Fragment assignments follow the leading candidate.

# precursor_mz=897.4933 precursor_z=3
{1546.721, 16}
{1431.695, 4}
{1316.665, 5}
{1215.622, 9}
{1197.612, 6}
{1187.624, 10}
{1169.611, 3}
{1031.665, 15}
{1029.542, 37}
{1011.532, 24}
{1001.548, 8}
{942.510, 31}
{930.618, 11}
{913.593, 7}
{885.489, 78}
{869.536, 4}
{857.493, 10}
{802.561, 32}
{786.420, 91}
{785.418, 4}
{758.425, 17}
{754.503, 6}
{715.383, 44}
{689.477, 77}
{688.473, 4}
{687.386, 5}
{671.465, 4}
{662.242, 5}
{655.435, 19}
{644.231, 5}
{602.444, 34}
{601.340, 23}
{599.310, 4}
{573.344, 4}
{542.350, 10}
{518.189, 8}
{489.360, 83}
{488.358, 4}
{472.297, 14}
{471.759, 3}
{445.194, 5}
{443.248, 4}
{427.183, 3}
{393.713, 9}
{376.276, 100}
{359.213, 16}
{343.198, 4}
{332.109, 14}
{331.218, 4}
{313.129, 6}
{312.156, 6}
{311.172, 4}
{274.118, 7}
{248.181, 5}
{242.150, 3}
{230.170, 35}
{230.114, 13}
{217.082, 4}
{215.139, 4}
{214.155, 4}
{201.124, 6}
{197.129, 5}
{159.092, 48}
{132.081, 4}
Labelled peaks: immonium W (159.092) | int LT-H2O (197.129) | int LS (201.124) | int QL-CO (214.155) | int LT (215.139) | int TD (217.082) | int TQ (230.114) | cleaved tag (230.170) | int QL (242.150) | int SW (274.118) | a1 (331.218) | int TDD (332.109) | int LTQ (343.198) | b1 (359.213) | y1 (376.276) | int TDDL (445.194) | b2 (472.297) | y2 (489.360) | int WTDD (518.189) | a3 (573.344) | b3 (601.340) | y3 (602.444) | y4-H2O (671.465) | a4 (687.386) | y4 (689.477) | b4 (715.383) | a5 (758.425) | b5 (786.420) | y5 (802.561) | a6 (857.493) | b6 (885.489) | y6-NH3 (913.593) | y6 (930.618) | b7 (942.510) | a8 (1001.548) | b8-H2O (1011.532) | b8 (1029.542) | y7 (1031.665) | a9 (1187.624) | b9-H2O (1197.612) | b9 (1215.622) | b10 (1316.665) | b11 (1431.695) | b12 (1546.721)
Potential peptides: {"(tmt)-ELENAVGSWTDDLTQLSLLK(tmt)": "very strong, 99%"}
PTMs: a TMT 6/10/11-plex tag on the N-terminus and a TMT 6/10/11-plex tag on K20
Elemental formula: C114[13C]8H198N26[15N]2O39
Calculated monoisotopic mass: 2689.4580 Da
Precursor mass error: +0.0 ppm
Cleavages seen: 19 of 19
Source protein: Nesprin-1 (SYNE1, Q8NF91)
Protein positions: 7716-7735
Protein's organism: Homo sapiens
Precursor neutral mass: 2689.458 Da

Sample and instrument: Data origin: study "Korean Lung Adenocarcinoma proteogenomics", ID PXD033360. Material from Homo sapiens was analysed. Experimental condition: material: lung tissue; clinical group: never-smoker lung adenocarcinoma without EGFR or ALK alteration; extract: tryptic peptides, high-pH reversed-phase fraction, global proteome; fraction: 18. Digestion protease: trypsin. Fragmentation by HCD; spectra measured on Q Exactive.